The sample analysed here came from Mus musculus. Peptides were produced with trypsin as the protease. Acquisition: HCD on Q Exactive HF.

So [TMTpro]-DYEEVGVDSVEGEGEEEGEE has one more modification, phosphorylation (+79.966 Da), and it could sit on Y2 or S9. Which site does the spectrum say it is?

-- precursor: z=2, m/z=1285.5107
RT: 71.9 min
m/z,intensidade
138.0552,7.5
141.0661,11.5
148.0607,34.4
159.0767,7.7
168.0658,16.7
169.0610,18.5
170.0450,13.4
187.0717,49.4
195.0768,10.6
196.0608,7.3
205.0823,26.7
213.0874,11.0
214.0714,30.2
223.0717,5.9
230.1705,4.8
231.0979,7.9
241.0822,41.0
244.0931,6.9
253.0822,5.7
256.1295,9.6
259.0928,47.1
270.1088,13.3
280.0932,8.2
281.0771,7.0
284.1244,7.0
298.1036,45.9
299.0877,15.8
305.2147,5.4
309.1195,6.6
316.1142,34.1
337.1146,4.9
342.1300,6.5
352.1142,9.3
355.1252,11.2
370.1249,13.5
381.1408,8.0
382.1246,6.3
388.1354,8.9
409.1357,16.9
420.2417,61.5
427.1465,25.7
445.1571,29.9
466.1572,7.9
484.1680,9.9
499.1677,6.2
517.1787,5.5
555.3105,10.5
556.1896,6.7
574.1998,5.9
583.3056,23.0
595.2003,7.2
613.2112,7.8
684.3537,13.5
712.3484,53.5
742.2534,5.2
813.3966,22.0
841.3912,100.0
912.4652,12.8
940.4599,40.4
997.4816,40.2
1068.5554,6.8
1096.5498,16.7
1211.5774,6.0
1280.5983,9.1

The modification is placed on S9, which gives [TMTpro]-DYEEVGVDS[Phospho]VEGEGEEEGEE. Ion(s) b3 at 712.3484, b4 at 841.3912 and b5 at 940.4599: match for S9, no match for Y2.

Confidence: firm
Annotated peaks: 148.0607: y1, 159.0767: internal EG-CO, 169.0610: internal EG-H2O, 187.0717: internal EG, 244.0931: internal GEG, 259.0928: y2-H2O, 305.2147: tag ion, 316.1142: y3-H2O, 370.1249: internal EEE-H2O, 388.1354: internal EEE, 420.2417: b1, 445.1571: y4-H2O, 555.3105: a2, 574.1998: y5-H2O, 583.3056: b2, 684.3537: a3, 712.3484: b3, 813.3966: a4, 841.3912: b4, 912.4652: a5, 940.4599: b5, 997.4816: b6, 1068.5554: a7, 1096.5498: b7, 1211.5774: b8, 1280.5983: b9-H3PO4